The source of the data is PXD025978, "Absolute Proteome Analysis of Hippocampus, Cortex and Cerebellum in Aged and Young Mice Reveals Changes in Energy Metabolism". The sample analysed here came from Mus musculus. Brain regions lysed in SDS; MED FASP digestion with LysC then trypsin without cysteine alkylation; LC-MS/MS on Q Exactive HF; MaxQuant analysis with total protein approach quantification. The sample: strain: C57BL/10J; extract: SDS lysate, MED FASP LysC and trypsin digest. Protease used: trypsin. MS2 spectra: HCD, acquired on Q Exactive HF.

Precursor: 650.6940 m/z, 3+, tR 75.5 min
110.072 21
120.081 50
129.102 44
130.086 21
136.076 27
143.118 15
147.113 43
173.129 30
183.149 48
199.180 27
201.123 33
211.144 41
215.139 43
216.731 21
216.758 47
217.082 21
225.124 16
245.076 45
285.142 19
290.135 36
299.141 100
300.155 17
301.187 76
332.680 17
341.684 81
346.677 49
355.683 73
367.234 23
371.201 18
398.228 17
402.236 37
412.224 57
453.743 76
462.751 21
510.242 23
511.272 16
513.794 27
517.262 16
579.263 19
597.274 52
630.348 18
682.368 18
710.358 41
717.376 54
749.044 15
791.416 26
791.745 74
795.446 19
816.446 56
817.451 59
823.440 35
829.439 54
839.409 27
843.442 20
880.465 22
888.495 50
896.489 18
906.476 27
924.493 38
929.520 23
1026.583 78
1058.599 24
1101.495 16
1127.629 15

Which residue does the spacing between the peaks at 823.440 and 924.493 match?
It works out to 101.053, which fits threonine (T) (residue mass 101.048).

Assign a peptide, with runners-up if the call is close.
RESHSILTPLVSLDTPGK
Probability: 0.99

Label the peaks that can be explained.
147.113 is y1+ +K; 301.187 is y3+ +PG; 402.236 is y4+ +T; 517.262 is y5+ +D; 630.348 is y6+ +L; 717.376 is y7+ +S; 816.446 is y8+ +V; 1026.583 is y10+ +PL; 513.794 is y10++; 1127.629 is y11+ +T; 510.242 is b4+; 597.274 is b5+ +S; 299.141 is b5++; 710.358 is b6+ +I; 355.683 is b6++; 823.440 is b7+ +L; 412.224 is b7++; 924.493 is b8+ +T; 462.751 is b8++; 511.272 is b9++ +P; 129.102 is y1-H2O+; 130.086 is y1-NH3+; 579.263 is b5-H2O+; 290.135 is b5-H2O++; 346.677 is b6-H2O++; 906.476 is b8-H2O+; 453.743 is b8-H2O++; 795.446 is a7+; 896.489 is a8+; 173.129 is int. SI-CO; 183.149 is int. PL-CO; 201.123 is int. SI; 211.144 is int. PL; 215.139 is int. LT; 217.082 is int. ES; 110.072 is immonium H
Likely also present: ELGIAGLYLHSK/2 at m/z 650.87, with 300.155 is b3+; 371.201 is y3+; 817.451 is b8+; 888.495 is y8+; 1058.599 is y10+